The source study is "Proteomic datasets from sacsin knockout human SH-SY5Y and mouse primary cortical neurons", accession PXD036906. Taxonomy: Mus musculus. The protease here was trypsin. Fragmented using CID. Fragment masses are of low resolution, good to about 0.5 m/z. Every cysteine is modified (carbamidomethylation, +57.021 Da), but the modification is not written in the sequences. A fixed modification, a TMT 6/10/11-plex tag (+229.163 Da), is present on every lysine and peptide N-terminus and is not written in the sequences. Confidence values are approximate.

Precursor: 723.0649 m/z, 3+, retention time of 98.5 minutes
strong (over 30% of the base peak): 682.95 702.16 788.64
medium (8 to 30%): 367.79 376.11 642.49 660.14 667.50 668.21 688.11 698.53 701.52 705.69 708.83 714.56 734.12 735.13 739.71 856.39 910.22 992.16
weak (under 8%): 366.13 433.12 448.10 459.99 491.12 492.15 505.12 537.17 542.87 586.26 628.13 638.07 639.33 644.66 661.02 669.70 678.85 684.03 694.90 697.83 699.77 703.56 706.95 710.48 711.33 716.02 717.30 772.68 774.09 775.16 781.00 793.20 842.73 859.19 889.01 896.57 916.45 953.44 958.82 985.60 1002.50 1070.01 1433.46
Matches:
1) TESLPSAQQYVPFGGK, 0.90
Formula: C93[13C]8H157N21[15N]2O29
Precursor mass error: +0.1 ppm
Intensity explained: 21%
Bond coverage: 8 of 15
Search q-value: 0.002
From protein: Rho guanine nucleotide exchange factor TIAM1 (Tiam1, Q60610)
Position in protein: 1405-1420
Taxon: Mus musculus
Neutral mass: 2166.173 Da
Order not fixed by the main ion series: T1-E2, S3-L4, S6-Q9, P12-G14
Labelled peaks:
367.79 → y5++
376.11 → y1+
433.12 → y2+
459.99 → b2+
586.26 → b9++
660.14 → b4+
668.21 → b10++
705.69 → y11++
708.83 → b11-H2O++ or b11-NH3++
734.12 → y5+
735.13 → y5+ M+1
896.57 → b15++
910.22 → y15-H2O++ or y15-NH3++
1433.46 → b11+